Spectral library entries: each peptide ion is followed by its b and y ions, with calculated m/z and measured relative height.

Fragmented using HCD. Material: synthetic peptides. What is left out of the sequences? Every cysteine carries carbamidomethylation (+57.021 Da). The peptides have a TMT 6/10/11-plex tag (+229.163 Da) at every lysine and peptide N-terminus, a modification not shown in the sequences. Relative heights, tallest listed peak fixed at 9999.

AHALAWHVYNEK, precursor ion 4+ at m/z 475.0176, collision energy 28
peak(219.6367, 5000) = b2++
peak(255.1553, 3701) = b3++
peak(301.2073, 800) = b1+
peak(310.1843, 300) = y3++
peak(311.6974, 1500) = b4++
peak(339.5258, 7597) = b7+++
peak(340.1888, 1000) = y6+++
peak(347.2159, 1400) = b5++
peak(372.5486, 3601) = b8+++
peak(376.2757, 5000) = y1+
peak(391.7159, 700) = y4++
peak(426.9030, 1500) = b9+++
peak(438.2662, 6498) = b2+
peak(440.2556, 1200) = b6++
peak(441.2502, 400) = y5++
peak(464.9173, 1100) = b10+++
peak(505.3183, 3701) = y2+
peak(508.7850, 9999) = b7++
peak(509.7796, 3300) = y6++
peak(558.3192, 1800) = b8++
peak(602.8193, 1100) = y7++
peak(619.3613, 8500) = y3+
peak(622.3874, 300) = b4+
peak(638.3378, 3999) = y8++
peak(639.8509, 600) = b9++
peak(693.4245, 1500) = b5+
peak(694.8798, 2600) = y9++
peak(696.8724, 700) = b10++
peak(730.3984, 900) = y10++
peak(782.4246, 7997) = y4+
peak(879.5038, 3000) = b6+
peak(881.4930, 1800) = y5+
peak(1018.5519, 400) = y6+

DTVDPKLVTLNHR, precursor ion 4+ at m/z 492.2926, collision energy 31
peak(175.1190, 600) = y1+
peak(270.1561, 200) = y4++
peak(312.1779, 300) = y2+
peak(320.6799, 500) = y5++
peak(345.1971, 200) = b1+
peak(370.2141, 200) = y6++
peak(426.2208, 1100) = y3+
peak(426.7561, 100) = y7++
peak(436.2767, 100) = y9+++
peak(446.2448, 1600) = b2+
peak(539.3049, 1200) = y4+
peak(545.3132, 1300) = b3+
peak(557.8290, 9999) = b6++
peak(605.3851, 400) = y8++
peak(614.3711, 3999) = b7++
peak(640.3525, 5200) = y5+
peak(653.9115, 1300) = y9++
peak(660.3402, 3000) = b4+
peak(663.9053, 700) = b8++
peak(711.4249, 300) = y10++
peak(714.4291, 300) = b9++
peak(739.4210, 1600) = y6+
peak(852.5050, 500) = y7+

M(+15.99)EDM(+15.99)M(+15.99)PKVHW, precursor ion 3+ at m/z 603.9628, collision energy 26
peak(205.0972, 864) = y1+
peak(342.1561, 7654) = y2+
peak(441.2245, 1234) = y3+
peak(448.2712, 2839) = y5++
peak(506.2482, 617) = b2+
peak(521.7889, 741) = y6++
peak(595.3066, 4936) = y7++
peak(621.2751, 3704) = b3+
peak(652.8201, 741) = y8++
peak(685.3320, 3580) = b7++
peak(734.8661, 9999) = b8++
peak(768.3105, 1852) = b4+
peak(803.3956, 1234) = b9++
peak(895.5352, 2962) = y5+
peak(915.3459, 741) = b5+